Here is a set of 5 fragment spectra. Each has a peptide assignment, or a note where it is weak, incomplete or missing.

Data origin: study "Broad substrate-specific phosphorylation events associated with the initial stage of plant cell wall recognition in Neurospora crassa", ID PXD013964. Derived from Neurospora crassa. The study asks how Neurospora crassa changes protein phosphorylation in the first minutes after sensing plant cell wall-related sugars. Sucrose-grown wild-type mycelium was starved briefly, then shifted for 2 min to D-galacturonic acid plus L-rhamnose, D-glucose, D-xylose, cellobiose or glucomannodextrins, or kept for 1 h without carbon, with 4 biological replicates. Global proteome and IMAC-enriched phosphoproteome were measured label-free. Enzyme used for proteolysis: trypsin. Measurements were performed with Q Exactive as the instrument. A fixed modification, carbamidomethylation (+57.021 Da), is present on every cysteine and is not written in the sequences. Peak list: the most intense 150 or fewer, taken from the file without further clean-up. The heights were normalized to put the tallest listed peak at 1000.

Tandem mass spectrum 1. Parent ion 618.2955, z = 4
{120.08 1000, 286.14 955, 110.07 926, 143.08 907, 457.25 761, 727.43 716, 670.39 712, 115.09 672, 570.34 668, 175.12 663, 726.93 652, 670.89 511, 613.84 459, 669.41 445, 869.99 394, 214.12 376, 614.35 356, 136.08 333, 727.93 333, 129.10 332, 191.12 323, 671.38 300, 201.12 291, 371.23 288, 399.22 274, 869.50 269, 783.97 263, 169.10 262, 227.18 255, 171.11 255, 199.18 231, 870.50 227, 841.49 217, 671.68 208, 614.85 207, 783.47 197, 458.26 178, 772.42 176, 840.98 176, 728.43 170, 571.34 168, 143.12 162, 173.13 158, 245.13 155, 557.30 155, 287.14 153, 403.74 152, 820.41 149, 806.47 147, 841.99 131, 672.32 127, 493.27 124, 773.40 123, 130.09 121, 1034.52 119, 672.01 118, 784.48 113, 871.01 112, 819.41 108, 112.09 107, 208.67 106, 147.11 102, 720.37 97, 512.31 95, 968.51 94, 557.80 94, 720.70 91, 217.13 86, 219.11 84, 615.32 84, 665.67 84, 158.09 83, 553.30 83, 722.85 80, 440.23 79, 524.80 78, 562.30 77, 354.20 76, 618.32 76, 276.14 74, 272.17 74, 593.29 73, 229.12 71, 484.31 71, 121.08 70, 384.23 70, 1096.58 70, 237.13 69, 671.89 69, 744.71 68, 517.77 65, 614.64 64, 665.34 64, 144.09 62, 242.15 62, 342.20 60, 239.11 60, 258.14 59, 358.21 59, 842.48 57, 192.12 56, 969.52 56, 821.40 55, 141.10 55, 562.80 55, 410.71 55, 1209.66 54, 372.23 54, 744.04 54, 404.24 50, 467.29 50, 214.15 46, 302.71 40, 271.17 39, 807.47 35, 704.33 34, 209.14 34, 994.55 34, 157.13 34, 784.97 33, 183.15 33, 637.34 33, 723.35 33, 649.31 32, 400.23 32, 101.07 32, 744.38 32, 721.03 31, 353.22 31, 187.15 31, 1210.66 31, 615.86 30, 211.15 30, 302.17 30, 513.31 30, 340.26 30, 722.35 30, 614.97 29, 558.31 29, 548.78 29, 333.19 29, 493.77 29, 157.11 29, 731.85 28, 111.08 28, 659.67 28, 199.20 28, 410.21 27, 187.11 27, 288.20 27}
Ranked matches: {"AAAFGIGRPSS[+79.9663]HDESTHVLPANR": 0.75, "AAAFGIGRPS[+79.9663]SHDESTHVLPANR": 0.20}
The doubt is over which residue is modified.
Source protein: Altered inheritance of mitochondria protein 21 (NCU04757, Q7S696); Measured neutral mass: 2469.153 Da
Peak assignments (best match): 110.07: imm. H | 111.08: imm. H M+1 | 112.09: imm. R-NH3 | 115.09: a2 | 120.08: imm. F | 121.08: imm. F M+1 | 143.08: b2 | 144.09: b2 M+1 | 157.11: y1-H2O | 158.09: y1-NH3 | 175.12: y1 | 214.12: b3 | 276.14: internal AFG | 384.23: internal GIGR | 403.74: y7++ | 404.24: y7++ M+1 | 440.23: y4-NH3 | 457.25: y4 | 458.26: y4 M+1 | 562.30: y10++ | 562.80: y10++ M+1 | 570.34: y5 | 571.34: y5 M+1 | 669.41: y6 | 704.33: b20+++ | 722.85: y13-H3PO4++ | 723.35: y13-H3PO4++ M+1 | 806.47: y7 | 807.47: y7 M+1 | 994.55: y9

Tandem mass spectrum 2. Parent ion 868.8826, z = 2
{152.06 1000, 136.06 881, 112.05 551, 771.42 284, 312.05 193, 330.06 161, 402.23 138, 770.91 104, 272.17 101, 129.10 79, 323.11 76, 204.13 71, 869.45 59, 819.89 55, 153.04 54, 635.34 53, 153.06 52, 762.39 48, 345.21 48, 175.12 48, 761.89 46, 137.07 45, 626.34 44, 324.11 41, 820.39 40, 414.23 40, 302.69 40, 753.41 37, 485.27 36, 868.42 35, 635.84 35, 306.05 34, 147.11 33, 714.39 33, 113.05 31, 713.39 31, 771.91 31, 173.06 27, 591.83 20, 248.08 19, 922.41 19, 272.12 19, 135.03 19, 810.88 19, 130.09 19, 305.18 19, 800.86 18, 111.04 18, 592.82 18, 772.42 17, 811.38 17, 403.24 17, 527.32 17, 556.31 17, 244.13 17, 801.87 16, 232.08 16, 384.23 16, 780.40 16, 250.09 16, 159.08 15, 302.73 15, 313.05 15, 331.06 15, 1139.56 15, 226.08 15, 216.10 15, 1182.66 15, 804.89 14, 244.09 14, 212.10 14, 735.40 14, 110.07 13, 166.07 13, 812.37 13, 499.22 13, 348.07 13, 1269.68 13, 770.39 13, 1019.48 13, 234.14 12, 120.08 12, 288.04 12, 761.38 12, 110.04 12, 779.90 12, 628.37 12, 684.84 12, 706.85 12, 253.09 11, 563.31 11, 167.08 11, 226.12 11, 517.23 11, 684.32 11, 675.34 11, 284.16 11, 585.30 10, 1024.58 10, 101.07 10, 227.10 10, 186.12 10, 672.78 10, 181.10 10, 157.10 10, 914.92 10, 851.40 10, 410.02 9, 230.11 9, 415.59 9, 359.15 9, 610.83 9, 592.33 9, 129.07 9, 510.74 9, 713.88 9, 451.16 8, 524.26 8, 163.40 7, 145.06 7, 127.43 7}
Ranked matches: {"DGVSGTIS[+79.9663]KGTAT[+79.9663]PTGK": 0.60, "DGVS[+79.9663]GTISKGTAT[+79.9663]PTGK": 0.15, "DGVSGT[+79.9663]ISKGTAT[+79.9663]PTGK": 0.05}
The doubt is over which residue is modified.
Source protein: Uncharacterized protein (NCU04363, Q7RWR7); Measured neutral mass: 1735.751 Da
Peak assignments (best match): 129.10: y1-H2O | 130.09: y1-NH3 | 145.06: a2 | 147.11: y1 | 173.06: b2 | 186.12: y2-H2O | 204.13: y2 | 244.13: a3 | 272.12: b3 | 305.18: y3 | 359.15: b4 | 384.23: y4-H2O | 402.23: y4 | 403.24: y4 M+1 | 485.27: y5-H3PO4 | 499.22: b6-H2O | 556.31: y6-H3PO4 | 714.39: y8-H3PO4 | 819.89: precursor-H3PO4++ | 820.39: precursor-H3PO4++ M+1

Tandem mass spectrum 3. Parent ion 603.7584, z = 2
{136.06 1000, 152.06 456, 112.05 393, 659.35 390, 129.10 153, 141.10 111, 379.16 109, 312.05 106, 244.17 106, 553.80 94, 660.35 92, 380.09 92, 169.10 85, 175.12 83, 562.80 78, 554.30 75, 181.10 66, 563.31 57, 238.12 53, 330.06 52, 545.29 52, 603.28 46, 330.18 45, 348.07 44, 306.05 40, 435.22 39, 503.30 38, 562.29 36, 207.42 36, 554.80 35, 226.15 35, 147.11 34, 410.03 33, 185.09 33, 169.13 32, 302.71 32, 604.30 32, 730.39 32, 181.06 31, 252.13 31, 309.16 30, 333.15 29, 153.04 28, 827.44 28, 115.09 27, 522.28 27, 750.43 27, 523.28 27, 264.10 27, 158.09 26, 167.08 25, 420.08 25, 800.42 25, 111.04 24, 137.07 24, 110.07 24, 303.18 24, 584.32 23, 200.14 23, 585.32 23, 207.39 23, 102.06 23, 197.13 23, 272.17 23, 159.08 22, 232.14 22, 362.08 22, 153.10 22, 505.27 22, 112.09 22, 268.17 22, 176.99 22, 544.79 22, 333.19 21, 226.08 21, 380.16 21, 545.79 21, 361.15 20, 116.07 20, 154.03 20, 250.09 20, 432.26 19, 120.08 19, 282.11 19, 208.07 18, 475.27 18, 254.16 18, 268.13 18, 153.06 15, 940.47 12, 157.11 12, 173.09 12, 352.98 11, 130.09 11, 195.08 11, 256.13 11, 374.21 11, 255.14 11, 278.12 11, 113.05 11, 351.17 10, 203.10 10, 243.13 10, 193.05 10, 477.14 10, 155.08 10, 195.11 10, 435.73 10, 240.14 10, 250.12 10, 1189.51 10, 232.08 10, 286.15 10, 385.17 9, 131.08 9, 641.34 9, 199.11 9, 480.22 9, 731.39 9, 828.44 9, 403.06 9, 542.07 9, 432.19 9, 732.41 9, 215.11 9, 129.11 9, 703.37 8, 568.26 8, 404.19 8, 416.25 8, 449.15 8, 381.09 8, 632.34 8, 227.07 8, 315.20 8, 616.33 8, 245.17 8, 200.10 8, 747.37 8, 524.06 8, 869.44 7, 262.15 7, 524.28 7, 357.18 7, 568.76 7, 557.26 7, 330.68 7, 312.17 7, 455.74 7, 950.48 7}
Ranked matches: {"[-17.0265]-QST[+79.9663]PAPSTAAGR": 0.50, "[-17.0265]-QS[+79.9663]TPAPSTAAGR": 0.50}
The doubt is over which residue is modified.
Source protein: DNA polymerase epsilon subunit D (NCU03073, Q7SDT7); Measured neutral mass: 1205.502 Da
Peak assignments (best match): 112.09: imm. R-NH3 | 129.11: imm. R | 157.11: y1-H2O | 158.09: y1-NH3 | 175.12: y1 | 181.06: b2-H2O | 215.11: y2-NH3 | 232.14: y2 | 282.11: b3-H3PO4 | 286.15: y3-NH3 | 303.18: y3 | 330.18: y7++ | 330.68: y7++ M+1 | 357.18: y8-NH3++ | 362.08: b3-H2O | 374.21: y4 | 379.16: b4-H3PO4 | 380.09: b3 | 380.16: b4-H3PO4 M+1 | 381.09: b3 M+1 | 449.15: a4 | 455.74: y10-H3PO4++ | 475.27: y5 | 477.14: b4 | 562.29: y6 | 641.34: y7-H2O | 659.35: y7 | 660.35: y7 M+1 | 730.39: y8 | 731.39: y8 M+1 | 827.44: y9 | 828.44: y9 M+1

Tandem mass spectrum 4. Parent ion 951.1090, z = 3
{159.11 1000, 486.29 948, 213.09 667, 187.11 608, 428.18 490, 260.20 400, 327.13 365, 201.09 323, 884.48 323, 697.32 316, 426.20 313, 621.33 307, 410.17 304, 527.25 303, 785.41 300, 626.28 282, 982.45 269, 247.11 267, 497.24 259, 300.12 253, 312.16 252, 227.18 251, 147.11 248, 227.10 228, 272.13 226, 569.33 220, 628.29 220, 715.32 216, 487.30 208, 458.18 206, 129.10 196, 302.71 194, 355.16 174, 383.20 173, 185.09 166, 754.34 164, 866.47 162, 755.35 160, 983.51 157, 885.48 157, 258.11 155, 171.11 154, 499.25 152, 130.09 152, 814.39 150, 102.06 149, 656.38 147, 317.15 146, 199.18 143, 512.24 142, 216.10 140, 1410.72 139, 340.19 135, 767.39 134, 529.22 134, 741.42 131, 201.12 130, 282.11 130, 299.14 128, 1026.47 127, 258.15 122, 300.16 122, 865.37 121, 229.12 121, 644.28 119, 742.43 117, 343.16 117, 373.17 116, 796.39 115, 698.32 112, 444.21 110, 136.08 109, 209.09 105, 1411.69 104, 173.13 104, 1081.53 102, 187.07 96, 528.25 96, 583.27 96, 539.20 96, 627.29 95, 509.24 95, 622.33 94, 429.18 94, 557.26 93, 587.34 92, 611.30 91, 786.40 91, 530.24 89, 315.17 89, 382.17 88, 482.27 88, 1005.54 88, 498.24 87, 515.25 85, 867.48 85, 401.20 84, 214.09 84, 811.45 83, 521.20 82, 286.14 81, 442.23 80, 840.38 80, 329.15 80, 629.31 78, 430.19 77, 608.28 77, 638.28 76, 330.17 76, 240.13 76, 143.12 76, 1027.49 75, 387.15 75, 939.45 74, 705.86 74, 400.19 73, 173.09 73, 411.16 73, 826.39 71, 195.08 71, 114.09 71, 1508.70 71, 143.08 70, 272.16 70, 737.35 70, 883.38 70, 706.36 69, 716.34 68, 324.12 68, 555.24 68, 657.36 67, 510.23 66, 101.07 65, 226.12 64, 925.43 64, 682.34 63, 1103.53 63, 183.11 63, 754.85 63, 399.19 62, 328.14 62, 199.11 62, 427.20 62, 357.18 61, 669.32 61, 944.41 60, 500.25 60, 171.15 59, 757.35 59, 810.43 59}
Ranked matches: {"SVADAAEAVETVAEPDSQVVES[+79.9663]TPELK": 0.55, "SVADAAEAVETVAEPDSQVVEST[+79.9663]PELK": 0.40}
The doubt is over which residue is modified.
Source protein: Uncharacterized protein (NCU01283, V5IMD1); Measured neutral mass: 2850.305 Da
Peak assignments (best match): 101.07: imm. Q | 102.06: imm. E | 129.10: y1-H2O | 130.09: y1-NH3 | 143.08: internal AA | 143.12: internal VA-CO | 147.11: y1 | 159.11: a2 | 171.11: internal VA | 173.09: internal AE-CO | 173.13: internal TV-CO | 183.11: internal TV-H2O | 185.09: internal PD-CO | 187.07: internal AD | 187.11: b2 | 199.11: internal TP | 201.09: internal AE | 201.12: internal TV | 209.09: internal EP-H2O | 213.09: internal PD | 214.09: internal PD M+1 | 216.10: internal SQ | 227.10: internal EP | 229.12: internal VE | 240.13: b3-H2O | 258.11: internal ADA | 258.15: b3 | 260.20: y2 | 272.13: internal AAE | 282.11: internal PDS-H2O | 286.14: internal VAD | 300.12: internal PDS | 300.16: internal EAV | 312.16: internal VET-H2O | 315.17: internal SQV | 329.15: internal ADAA | 330.17: internal VET | 340.19: internal PEL | 343.16: internal AAEA | 355.16: b4-H2O | 357.18: internal VADA | 373.17: b4 | 387.15: internal DAAE | 401.20: internal AVET | 426.20: b5-H2O | 427.20: b5-H2O M+1 | 428.18: internal PDSQ | 444.21: b5 | 486.29: y4 | 487.30: y4 M+1 | 497.24: b6-H2O | 498.24: b6-H2O M+1 | 515.25: b6 | 527.25: internal PDSQV | 528.25: internal PDSQV M+1 | 569.33: y5-H2O | 587.34: y5 | 626.28: b7-H2O | 627.29: b7-H2O M+1 | 644.28: b7 | 697.32: b8-H2O | 698.32: b8-H2O M+1 | 705.86: y13-H3PO4++ | 706.36: y13-H3PO4++ M+1 | 715.32: b8 | 754.34: y6 | 785.41: y7-H3PO4 | 786.40: a9 | 796.39: b9-H2O | 814.39: b9 | 865.37: y7-H2O | 883.38: y7 | 884.48: y8-H3PO4 | 885.48: y8-H3PO4 M+1 | 925.43: b10-H2O | 982.45: y8 | 1026.47: b11-H2O | 1081.53: y9 | 1410.72: y13-H3PO4 | 1508.70: y13

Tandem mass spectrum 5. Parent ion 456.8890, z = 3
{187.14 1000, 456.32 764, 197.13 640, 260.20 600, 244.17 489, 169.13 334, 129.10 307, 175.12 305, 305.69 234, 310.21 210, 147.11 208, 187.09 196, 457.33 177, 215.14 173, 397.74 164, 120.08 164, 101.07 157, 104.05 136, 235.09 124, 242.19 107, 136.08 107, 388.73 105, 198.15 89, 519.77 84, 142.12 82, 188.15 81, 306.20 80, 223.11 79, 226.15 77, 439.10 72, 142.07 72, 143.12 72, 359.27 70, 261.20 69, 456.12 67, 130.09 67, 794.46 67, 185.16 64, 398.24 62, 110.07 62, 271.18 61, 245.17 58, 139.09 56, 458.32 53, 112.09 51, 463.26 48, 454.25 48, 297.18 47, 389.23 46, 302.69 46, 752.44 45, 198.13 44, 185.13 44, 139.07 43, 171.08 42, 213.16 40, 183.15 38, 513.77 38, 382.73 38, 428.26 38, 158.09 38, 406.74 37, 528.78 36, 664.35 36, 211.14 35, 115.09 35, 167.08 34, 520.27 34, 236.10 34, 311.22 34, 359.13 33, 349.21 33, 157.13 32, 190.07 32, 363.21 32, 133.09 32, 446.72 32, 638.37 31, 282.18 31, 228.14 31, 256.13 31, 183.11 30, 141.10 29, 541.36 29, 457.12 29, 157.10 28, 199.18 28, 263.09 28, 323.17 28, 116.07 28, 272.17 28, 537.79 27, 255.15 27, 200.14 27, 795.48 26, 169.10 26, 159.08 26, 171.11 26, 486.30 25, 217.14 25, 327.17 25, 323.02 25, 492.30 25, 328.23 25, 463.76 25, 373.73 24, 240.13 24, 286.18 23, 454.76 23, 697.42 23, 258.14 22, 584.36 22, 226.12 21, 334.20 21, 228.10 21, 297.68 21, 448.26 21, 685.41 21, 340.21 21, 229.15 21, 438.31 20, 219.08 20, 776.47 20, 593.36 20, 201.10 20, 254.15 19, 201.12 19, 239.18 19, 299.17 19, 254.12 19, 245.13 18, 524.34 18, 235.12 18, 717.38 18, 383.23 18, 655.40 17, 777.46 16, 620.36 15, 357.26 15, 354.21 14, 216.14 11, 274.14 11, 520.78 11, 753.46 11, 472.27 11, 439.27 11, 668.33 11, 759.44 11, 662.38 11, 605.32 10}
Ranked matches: {"TIMMPSS[+79.9663]PIRR": 0.95}
Molecular formula: C54H98N17O18PS2; Source protein: DNA mismatch repair protein (msh6, Q7S4J6); Measured neutral mass: 1367.645 Da
Peak assignments: 104.05: imm. M | 112.09: imm. R-NH3 | 158.09: y1-NH3 | 175.12: y1 | 187.14: a2 | 188.15: a2 M+1 | 197.13: b2-H2O | 198.13: b2-H2O M+1 | 215.14: b2 | 216.14: b2 M+1 | 271.18: y4++ | 305.69: y5-H3PO4++ | 306.20: y5-H3PO4++ M+1 | 349.21: y6-H3PO4++ | 397.74: y7-H3PO4++ | 398.24: y7-H3PO4++ M+1 | 446.72: y7++ | 463.26: y8-H3PO4++ | 463.76: y8-H3PO4++ M+1 | 524.34: y4-NH3 | 528.78: y9-H3PO4++ | 794.46: y7-H3PO4